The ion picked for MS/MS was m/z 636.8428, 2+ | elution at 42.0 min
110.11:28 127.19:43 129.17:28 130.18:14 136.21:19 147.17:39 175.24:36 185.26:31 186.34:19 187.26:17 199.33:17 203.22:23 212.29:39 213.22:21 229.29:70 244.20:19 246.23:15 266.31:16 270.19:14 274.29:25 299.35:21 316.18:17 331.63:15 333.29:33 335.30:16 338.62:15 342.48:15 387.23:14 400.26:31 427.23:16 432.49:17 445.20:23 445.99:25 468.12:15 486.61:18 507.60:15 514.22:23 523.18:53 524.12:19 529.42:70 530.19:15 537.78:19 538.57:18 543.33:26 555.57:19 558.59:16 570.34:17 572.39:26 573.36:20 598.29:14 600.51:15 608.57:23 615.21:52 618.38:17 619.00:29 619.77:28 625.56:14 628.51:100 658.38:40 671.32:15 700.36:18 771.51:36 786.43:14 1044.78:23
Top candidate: GK[Carbamyl]SGEIEPVSVK
P(correct): 80%
Competing matches: [Carbamyl]-GKSGEIEPVSVK (10%)
Observed mass: 1271.671 Da
Explained peaks for the leading candidate: {"y1": 147.17, "y2": 246.23, "y3": 333.29, "y4": 432.49, "y5": 529.42, "y6": 658.38, "y7": 771.51, "y10^2": 523.18, "y11^2": 608.57, "b2": 229.29, "b3": 316.18, "y1-18": 129.17, "b6-17": 598.29}

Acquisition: The study's record names Homo sapiens and Mus musculus. Proteins were cut into peptides with trypsin. The spectra come from Orbitrap Fusion Lumos, and fragmentation was by HCD. Fragments were measured at unit resolution, so match them within 0.5 m/z.